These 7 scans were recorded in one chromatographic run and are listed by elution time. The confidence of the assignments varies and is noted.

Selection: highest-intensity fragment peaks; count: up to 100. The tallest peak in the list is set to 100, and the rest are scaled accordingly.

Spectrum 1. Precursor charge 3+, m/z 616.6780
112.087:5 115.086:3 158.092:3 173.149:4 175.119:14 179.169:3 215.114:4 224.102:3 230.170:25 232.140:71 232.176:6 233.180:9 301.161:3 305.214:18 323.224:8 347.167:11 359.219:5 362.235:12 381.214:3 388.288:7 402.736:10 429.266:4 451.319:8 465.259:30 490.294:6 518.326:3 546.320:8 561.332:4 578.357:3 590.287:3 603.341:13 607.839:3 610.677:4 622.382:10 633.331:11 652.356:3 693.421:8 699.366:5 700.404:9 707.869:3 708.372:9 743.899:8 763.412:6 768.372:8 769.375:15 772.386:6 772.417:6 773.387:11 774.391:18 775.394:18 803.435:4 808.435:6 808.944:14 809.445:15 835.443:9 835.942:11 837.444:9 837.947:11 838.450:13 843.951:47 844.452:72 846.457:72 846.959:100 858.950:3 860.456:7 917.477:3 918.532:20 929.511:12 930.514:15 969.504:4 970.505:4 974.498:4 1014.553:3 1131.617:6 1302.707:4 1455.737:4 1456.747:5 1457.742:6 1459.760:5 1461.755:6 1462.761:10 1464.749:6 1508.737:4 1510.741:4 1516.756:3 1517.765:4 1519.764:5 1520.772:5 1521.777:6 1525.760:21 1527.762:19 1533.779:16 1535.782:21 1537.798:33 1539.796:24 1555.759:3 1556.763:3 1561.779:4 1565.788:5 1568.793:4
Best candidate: [TMTpro]-GP[Oxidation]AGPSGPAGK[TMTpro]DGR (0.75) or none of these (0.25)
Peak labels: 844.452 b7, 232.140 y2, 305.214 cleaved tag, 809.445 b12++ isotope, 175.119 y1, 808.944 b12++, 603.341 b4, 362.235 b1, 347.167 y3, 546.320 b3, 743.899 y13++, 112.087 R-NH3 immonium, 610.677 p-H2O+++, 1302.707 y11, 215.114 y2-NH3, 158.092 y1-NH3, 518.326 a3

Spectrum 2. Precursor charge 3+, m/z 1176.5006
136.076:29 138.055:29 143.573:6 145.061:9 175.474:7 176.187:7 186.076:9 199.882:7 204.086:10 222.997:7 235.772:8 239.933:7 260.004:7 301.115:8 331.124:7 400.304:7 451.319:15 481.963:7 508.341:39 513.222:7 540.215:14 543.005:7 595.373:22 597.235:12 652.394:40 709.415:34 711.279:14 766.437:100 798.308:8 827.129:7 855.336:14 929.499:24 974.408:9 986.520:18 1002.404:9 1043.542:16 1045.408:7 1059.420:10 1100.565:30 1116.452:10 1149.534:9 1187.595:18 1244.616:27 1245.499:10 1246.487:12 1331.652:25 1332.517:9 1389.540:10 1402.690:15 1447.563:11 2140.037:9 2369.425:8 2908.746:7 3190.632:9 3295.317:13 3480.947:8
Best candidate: GGSGGSHGGGSGFGGESGGSYGGGEEASGSGGGYGGGSGK[TMTpro] (0.99)
Precursor mass error: -0.4 ppm
Bonds covered: 24 of 39
Protein: Keratin, type I cytoskeletal 9 (KRT9, P35527)
Peak labels: 766.437 y6, 652.394 y4, 508.341 y2, 709.415 y5, 1100.565 y10, 136.076 Y immonium, 1244.616 y12, 1331.652 y13, 929.499 y7, 595.373 y3, 986.520 y8, 1187.595 y11, 1043.542 y9, 1402.690 y14, 451.319 y1, 540.215 b7, 711.279 b10, 855.336 b12, 597.235 b8, 1059.420 b14, 1389.540 b18, 1116.452 b15, 1002.404 b13, 145.061 int. GS, 974.408 a13, 1332.517 b17, 798.308 b11, 301.115 int. GGGE, 331.124 int. GGES

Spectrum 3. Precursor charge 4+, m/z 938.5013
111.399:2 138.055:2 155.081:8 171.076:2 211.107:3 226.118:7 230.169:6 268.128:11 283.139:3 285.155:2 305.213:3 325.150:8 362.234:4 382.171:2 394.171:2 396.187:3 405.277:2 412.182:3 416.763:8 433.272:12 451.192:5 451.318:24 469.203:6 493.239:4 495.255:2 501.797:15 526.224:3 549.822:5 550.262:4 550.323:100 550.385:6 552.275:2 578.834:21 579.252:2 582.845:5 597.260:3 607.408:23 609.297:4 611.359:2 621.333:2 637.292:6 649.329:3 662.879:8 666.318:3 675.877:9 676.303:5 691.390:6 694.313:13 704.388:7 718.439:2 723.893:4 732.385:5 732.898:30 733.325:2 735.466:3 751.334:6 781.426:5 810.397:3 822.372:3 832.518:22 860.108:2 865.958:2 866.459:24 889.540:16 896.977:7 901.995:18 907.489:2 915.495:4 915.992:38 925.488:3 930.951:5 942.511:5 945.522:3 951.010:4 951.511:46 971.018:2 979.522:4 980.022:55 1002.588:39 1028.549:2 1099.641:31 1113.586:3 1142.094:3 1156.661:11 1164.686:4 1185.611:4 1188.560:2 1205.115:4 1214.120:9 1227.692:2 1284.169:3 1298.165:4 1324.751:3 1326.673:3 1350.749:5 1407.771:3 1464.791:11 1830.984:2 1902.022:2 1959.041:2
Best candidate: [TMTpro]-GAP[Oxidation]GEK[TMTpro]GEGGPP[Oxidation]GVAGPP[Oxidation]GGSGPAGPP[Oxidation]GPQGVK[TMTpro] (0.70) or none of these (0.30)
Peak labels: 550.323 y8++, 980.022 b16++, 951.511 b15++, 1002.588 y7, 915.992 b14++, 1099.641 y8, 732.898 b10++, 451.318 y1, 866.459 b13++, 607.408 y3, 832.518 y5, 578.834 y9++, 889.540 y6, 501.797 y7++, 433.272 b2, 1464.791 b10, 1156.661 y9, 268.128 int. GPP[Oxidation], 1214.120 b22++, 675.877 b8++, 662.879 y11++, 155.081 int. GP, 325.150 int. GGPP[Oxidation], 416.763 y5++, 704.388 b9++, 896.977 y17++, 226.118 int. PQ, 691.390 y12++, 550.385 y2, 469.203 int. PP[Oxidation]GGSG, 732.385 b5, 781.426 b11++, 582.845 b6++, 942.511 b15-H2O++, 1350.749 b8, 550.262 int. PP[Oxidation]GPQG, 493.239 int. PP[Oxidation]GPQ, 1185.611 b21++, 362.234 b1, 1298.165 b24++, 1205.115 b22-H2O++, 1164.686 b6, 723.893 b10-H2O++, 412.182 int. PP[Oxidation]GGS, 1142.094 b20++, 925.488 y18++, 211.107 int. PP[Oxidation], 1324.751 y11, 735.466 y4, 1326.673 b25++, 305.213 cleaved tag, 1113.586 b19++, 1407.771 b9, 283.139 int. GPQ, 396.187 int. P[Oxidation]GPQ, 285.155 int. QGV, 1902.022 b15, 1830.984 b14, 1227.692 y10, 405.277 a2, 718.439 y4-NH3, 552.275 int. P[Oxidation]GPQGV, 495.255 int. PP[Oxidation]GVAG, 971.018 b16-H2O++, 1028.549 b17++, 171.076 int. P[Oxidation]G, 611.359 b7++, 907.489 b14-NH3++, 1959.041 b16

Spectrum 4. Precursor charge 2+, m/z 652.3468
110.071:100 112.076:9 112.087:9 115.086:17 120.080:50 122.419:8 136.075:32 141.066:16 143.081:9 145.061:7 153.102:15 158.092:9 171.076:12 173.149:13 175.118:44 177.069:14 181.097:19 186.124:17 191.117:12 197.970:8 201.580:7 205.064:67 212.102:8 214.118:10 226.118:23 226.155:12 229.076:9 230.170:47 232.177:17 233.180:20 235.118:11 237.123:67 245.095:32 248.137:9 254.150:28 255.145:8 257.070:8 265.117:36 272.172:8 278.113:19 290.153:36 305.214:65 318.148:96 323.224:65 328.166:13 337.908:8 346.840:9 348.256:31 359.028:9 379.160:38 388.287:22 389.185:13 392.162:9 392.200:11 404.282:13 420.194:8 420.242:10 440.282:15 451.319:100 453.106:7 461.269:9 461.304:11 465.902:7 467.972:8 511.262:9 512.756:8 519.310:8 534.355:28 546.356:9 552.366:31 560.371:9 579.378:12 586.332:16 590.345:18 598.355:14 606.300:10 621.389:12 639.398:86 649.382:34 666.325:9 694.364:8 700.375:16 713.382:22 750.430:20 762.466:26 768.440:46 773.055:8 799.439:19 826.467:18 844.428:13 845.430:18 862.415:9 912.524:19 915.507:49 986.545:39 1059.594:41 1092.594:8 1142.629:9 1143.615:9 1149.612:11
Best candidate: M[Oxidation]GLAFESTK[TMTpro] (0.99)
Precursor mass error: -1.8 ppm
Bonds covered: 7 of 8
Protein: Apolipoprotein B-100 (APOB, P04114)
Peak labels: 451.319 y1, 318.148 b3, 639.398 y3, 205.064 b2, 305.214 cleaved tag, 120.080 F immonium, 915.507 y5, 768.440 y4, 986.545 y6, 290.153 a3, 552.366 y2, 254.150 b3-CH4SO, 534.355 y2-H2O, 750.430 y4-H2O, 141.066 b2-CH4SO, 177.069 a2, 389.185 b4, 621.389 y3-H2O

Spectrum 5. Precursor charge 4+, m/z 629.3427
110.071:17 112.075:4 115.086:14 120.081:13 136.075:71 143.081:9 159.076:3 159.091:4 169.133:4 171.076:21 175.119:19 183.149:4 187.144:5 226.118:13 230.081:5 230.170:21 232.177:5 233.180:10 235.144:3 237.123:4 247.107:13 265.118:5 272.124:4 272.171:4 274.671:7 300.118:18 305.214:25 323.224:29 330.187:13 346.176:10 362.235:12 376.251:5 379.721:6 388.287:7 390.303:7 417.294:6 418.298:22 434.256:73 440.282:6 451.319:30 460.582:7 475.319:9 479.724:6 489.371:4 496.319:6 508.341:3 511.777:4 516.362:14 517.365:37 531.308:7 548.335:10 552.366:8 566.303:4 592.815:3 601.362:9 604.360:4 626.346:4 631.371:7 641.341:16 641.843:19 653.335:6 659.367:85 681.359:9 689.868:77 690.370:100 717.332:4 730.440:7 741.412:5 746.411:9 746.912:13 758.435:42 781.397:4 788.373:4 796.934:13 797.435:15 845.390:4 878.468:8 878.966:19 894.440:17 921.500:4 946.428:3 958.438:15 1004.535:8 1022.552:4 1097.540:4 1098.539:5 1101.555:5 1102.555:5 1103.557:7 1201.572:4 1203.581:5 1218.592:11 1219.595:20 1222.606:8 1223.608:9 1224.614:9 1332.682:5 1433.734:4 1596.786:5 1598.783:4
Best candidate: [TMTpro]-EPQVYTLPPSREEMTK[TMTpro] with an M+1 precursor (0.99)
Bonds covered: 11 of 15
Peak labels: 690.370 y9++ isotope, 659.367 b3, 689.868 y9++, 434.256 b1, 136.075 Y immonium, 758.435 b4, 451.319 y1, 305.214 cleaved tag, 641.843 y8++ isotope, 878.966 y12++ isotope, 641.341 y8++, 797.435 y11++ isotope, 796.934 y11++, 746.912 y10++ isotope, 681.359 y9-NH3++, 746.411 y10++, 1004.535 b6-H2O, 878.468 y12++, 552.366 y2, 531.308 b2, 730.440 a4, 631.371 a3, 741.412 b4-NH3, 921.500 b5, 1022.552 b6, 592.815 y7++

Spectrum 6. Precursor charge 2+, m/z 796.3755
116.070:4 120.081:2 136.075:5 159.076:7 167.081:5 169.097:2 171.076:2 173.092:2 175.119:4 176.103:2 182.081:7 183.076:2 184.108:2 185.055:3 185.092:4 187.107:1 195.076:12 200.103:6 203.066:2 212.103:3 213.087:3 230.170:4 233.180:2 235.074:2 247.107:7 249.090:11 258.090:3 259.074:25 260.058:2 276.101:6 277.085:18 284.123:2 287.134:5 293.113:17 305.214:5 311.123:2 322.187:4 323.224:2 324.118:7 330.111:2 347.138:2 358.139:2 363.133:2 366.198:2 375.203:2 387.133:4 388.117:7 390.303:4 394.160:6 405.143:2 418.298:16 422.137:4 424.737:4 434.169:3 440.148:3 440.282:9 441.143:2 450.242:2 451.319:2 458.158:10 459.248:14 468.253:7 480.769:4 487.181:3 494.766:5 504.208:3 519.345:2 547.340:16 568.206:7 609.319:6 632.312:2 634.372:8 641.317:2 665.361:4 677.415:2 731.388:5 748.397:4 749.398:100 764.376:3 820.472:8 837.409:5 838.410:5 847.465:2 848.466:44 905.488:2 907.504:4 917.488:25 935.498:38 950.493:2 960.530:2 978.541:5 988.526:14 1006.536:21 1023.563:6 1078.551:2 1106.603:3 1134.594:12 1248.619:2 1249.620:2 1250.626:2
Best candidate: [TMTpro]-LESDVSAQM[Oxidation]EY (0.99)
Precursor mass error: -2.7 ppm
Bonds covered: 10 of 10
Protein: Fibrinogen beta chain (FGB, P02675)
Specificity: one end was not made by the enzyme
Peak labels: 749.398 b4, 848.466 b5, 935.498 b6, 917.488 b6-H2O, 259.074 int. M[Oxidation]E-H2O, 1006.536 b7, 277.085 int. M[Oxidation]E, 293.113 y2-H2O, 418.298 b1, 547.340 b2, 988.526 b7-H2O, 1134.594 b8, 249.090 int. M[Oxidation]E-CO, 458.158 y3, 634.372 b3, 820.472 a5, 159.076 int. SA, 182.081 y1, 568.206 y4-H2O, 200.103 int. AQ, 394.160 y3-CH4SO, 276.101 int. QM[Oxidation], 978.541 a7, 287.134 int. SAQ, 305.214 cleaved tag, 136.075 Y immonium, 731.388 b4-H2O, 907.504 a6, 390.303 a1, 387.133 int. QM[Oxidation]E-H2O, 185.055 int. SD-H2O, 440.148 y3-H2O, 1106.603 a8, 764.376 p-CH4SO++, 434.169 int. SAQM[Oxidation], 405.143 int. QM[Oxidation]E, 347.138 int. AQM[Oxidation], 169.097 int. VS-H2O, 311.123 y2, 519.345 a2, 203.066 int. SD, 187.107 int. VS

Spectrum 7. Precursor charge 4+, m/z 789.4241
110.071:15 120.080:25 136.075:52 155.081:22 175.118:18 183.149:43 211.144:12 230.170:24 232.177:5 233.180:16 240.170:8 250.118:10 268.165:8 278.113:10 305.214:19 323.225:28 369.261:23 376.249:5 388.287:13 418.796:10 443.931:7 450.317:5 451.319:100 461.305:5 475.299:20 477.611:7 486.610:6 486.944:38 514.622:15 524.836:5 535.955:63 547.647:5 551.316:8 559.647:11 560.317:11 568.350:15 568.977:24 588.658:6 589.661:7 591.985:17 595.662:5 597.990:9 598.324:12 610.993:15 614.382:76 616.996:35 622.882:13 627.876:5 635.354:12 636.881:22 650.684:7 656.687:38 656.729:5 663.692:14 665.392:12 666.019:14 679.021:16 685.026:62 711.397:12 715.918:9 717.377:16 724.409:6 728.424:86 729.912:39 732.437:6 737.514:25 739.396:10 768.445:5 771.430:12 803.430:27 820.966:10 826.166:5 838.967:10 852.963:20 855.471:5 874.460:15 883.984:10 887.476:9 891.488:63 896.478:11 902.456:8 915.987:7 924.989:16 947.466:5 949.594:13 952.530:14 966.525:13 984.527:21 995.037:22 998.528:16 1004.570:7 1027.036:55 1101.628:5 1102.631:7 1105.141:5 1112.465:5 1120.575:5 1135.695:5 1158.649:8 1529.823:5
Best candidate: [TMTpro]-K[TMTpro]PDVSHGEM[Oxidation]VSGFGPIYNYK[TMTpro] with an M+1 precursor (0.99)
Bonds covered: 18 of 19
Protein: C4b-binding protein alpha chain (C4BPA, P04003)
Peak labels: 451.319 y1, 728.424 y3, 614.382 y2, 535.955 b9+++, 891.488 y4, 685.026 b14+++, 1027.036 b14++, 136.075 Y immonium, 183.149 int. PI-CO, 729.912 b8++, 486.944 b8+++, 616.996 b12+++, 803.430 b9++, 120.080 F immonium, 737.514 b1, 568.977 b10+++, 369.261 b1++, 155.081 int. GP, 636.881 b6++, 475.299 b3++, 852.963 b10++, 305.214 cleaved tag, 998.528 b13++, 924.989 b12++, 717.377 b15+++, 110.071 H immonium, 568.350 b5++, 874.460 y4-NH3, 666.019 b13+++, 949.594 b3, 665.392 b7++, 211.144 int. PI, 711.397 y3-NH3, 598.324 b11+++ isotope, 896.478 b11++, 278.113 int. YN, 250.118 int. YN-CO, 597.990 b11+++, 887.476 b11-H2O++, 551.316 y6++, 268.165 int. GPI, 1158.649 y7, 915.987 b12-H2O++, 443.931 b7+++, 1004.570 y5, 1102.631 y6 isotope, 1135.695 b5, 1101.628 y6, 524.836 b4++, 627.876 b6-H2O++

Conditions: Sampled organism(s): Homo sapiens. Digestion was done with trypsin. Mass spectrometer: Orbitrap Exploris 480. Fragmentation method: HCD.